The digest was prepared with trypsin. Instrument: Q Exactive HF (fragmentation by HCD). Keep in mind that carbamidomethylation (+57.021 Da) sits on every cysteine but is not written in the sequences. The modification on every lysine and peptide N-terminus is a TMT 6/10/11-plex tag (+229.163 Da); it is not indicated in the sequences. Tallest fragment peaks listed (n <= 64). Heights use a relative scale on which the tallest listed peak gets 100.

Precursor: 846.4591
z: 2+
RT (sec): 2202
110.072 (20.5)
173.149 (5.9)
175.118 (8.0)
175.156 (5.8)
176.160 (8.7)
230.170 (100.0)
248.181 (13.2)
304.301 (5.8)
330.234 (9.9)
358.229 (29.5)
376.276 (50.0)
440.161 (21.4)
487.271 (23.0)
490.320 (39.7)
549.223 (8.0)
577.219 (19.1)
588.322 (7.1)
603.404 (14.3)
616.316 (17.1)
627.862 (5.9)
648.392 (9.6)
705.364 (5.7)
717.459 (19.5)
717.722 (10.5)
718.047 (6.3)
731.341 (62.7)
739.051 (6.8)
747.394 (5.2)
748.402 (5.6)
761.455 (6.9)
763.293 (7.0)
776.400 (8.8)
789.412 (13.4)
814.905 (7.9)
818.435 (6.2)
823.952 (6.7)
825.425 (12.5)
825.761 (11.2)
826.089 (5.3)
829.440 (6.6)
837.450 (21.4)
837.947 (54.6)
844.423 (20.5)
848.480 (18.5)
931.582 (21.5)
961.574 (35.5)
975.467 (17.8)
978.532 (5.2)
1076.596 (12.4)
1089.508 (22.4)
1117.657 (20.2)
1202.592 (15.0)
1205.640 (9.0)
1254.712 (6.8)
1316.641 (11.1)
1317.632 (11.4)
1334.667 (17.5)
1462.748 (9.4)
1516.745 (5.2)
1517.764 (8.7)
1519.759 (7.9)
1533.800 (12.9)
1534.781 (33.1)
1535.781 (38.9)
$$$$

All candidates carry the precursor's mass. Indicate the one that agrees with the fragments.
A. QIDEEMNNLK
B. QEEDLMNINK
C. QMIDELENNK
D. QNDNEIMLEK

B
Matched fragment ions of the b and y series: 10 for A, 16 for B, 6 for C and 4 for D.

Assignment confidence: 99%
Labelled peaks: cleaved tag at 230.170, a1 at 330.234, b1 at 358.229, y1 at 376.276, b2 at 487.271, y2 at 490.320, a3 at 588.322, y3 at 603.404, b3 at 616.316, b4 at 731.341, parent-18^2+ at 837.450, parent-17^2+ at 837.947, b5 at 844.423, y5 at 848.480, y6 at 961.574, b6 at 975.467, y7 at 1076.596, b7 at 1089.508, b8 at 1202.592, y8 at 1205.640, b9 at 1316.641